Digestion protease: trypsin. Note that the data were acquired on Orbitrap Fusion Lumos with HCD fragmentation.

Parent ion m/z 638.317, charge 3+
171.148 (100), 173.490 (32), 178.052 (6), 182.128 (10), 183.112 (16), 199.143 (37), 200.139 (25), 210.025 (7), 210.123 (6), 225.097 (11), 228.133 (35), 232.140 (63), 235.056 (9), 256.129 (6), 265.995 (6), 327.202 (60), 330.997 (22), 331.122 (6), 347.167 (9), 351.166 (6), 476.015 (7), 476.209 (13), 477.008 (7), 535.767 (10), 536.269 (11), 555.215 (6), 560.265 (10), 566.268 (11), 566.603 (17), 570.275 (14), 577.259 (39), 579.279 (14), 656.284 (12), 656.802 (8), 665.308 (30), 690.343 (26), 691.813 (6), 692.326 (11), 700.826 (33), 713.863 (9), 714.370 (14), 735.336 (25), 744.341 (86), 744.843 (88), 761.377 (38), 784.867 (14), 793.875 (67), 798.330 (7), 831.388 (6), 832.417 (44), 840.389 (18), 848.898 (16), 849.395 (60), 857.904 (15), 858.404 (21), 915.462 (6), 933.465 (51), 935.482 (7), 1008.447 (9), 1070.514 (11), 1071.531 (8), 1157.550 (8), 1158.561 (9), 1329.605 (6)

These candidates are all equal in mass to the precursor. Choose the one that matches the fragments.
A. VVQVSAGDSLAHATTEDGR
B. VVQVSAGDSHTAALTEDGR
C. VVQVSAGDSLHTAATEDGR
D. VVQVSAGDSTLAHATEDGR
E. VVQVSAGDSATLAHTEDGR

B, that is, VVQVSAGDSHTAALTEDGR.

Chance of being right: 99%
Matched peaks:
m/z 171.148: a_2
m/z 199.143: b_2
m/z 200.139: internal VQ-CO
m/z 225.097: internal SH
m/z 228.133: internal VQ
m/z 232.140: y_2
m/z 327.202: b_3
m/z 347.167: y_3
m/z 476.209: y_4
m/z 535.767: y_10++
m/z 536.269: y_10++ isotope
m/z 570.275: y_11-H2O++
m/z 577.259: y_5
m/z 579.279: y_11++
m/z 656.802: y_13-NH3++
m/z 665.308: y_13++
m/z 690.343: y_6
m/z 691.813: y_14-H2O++
m/z 700.826: y_14++
m/z 735.336: y_15-H2O++
m/z 744.341: y_15++
m/z 744.843: y_15++ isotope
m/z 761.377: y_7
m/z 784.867: y_16-H2O++
m/z 793.875: y_16++
m/z 832.417: y_8
m/z 848.898: y_17-H2O++
m/z 849.395: y_17-NH3++
m/z 857.904: y_17++
m/z 858.404: y_17++ isotope
m/z 915.462: y_9-H2O
m/z 933.465: y_9
m/z 1070.514: y_10
m/z 1157.550: y_11
m/z 1158.561: y_11 isotope
m/z 1329.605: y_13